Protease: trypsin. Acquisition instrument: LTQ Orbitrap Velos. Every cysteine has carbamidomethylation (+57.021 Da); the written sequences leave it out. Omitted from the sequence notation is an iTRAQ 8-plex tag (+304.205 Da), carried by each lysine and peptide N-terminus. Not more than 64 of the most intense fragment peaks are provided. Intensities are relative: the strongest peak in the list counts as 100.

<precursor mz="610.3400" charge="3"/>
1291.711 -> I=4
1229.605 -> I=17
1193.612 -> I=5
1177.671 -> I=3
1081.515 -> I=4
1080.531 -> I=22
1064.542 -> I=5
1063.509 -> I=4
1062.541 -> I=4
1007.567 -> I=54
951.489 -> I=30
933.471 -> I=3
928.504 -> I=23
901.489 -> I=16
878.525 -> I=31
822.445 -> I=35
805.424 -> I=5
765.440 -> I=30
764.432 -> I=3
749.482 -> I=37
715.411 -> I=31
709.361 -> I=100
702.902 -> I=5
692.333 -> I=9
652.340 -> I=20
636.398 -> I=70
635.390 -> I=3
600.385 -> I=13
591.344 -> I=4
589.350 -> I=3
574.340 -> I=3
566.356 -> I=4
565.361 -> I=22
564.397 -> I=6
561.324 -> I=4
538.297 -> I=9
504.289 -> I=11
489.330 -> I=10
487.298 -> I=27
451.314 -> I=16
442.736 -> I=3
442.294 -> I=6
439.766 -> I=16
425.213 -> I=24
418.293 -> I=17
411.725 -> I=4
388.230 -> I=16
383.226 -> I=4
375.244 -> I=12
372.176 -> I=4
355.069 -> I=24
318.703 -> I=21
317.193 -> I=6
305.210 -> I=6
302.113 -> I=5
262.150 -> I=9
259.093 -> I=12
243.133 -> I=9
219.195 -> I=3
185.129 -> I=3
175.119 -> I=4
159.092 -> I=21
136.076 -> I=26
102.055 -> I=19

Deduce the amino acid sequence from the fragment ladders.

With a charge of 3+, the precursor at m/z 610.3400 amounts to 1827.998 Da as a neutral molecule.

Reading the y ions from the C-terminus, with water plus a proton (19.018) as the start:
y1 175.119: +156.101 = R
y2 262.150: +87.031 = S
y3 425.213: +163.063 = Y
y4 538.297: +113.084 = L/I
y5 652.340: +114.043 = N
y6 709.361: +57.021 = G
y7 822.445: +113.084 = L/I
y8 951.489: +129.044 = E
y9 1080.531: +129.042 = E
y10 1193.612: +113.081 = L/I
Last y ion to MH+: 635.39 = a stretch that the mass alone does not identify

b series, reading in from the N-terminus, initial value a proton (1.007):
b1 418.293: +417.286 = L/I with the terminal +304.21
b2 565.361: +147.068 = F
b3 636.398: +71.037 = A
b4 749.482: +113.084 = L/I
b5 878.525: +129.043 = E
b6 1007.567: +129.042 = E
b8 1177.671: +170.104 = perhaps A + V, or G + L/I (order unknown)
b9 1291.711: +114.040 = N

It matches LFALEELGNIYSR, which is 1828.004 Da by calculation. Telling L from I takes more than these masses.

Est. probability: 0.99
Fragment assignments: 175.119 y1, 262.150 y2, 425.213 y3, 538.297 y4, 652.340 y5, 709.361 y6, 822.445 y7, 411.725 y7++, 951.489 y8, 1080.531 y9, 1193.612 y10, 418.293 b1, 565.361 b2, 636.398 b3, 749.482 b4, 878.525 b5, 1007.567 b6, 1177.671 b8, 1291.711 b9, 692.333 y6-NH3, 805.424 y7-NH3, 933.471 y8-H2O, 1063.509 y9-NH3, 185.129 internal AL, 243.133 internal LE, 259.093 internal EE, 372.176 internal LEE, 102.055 E immonium, 136.076 Y immonium, 305.210 intact tag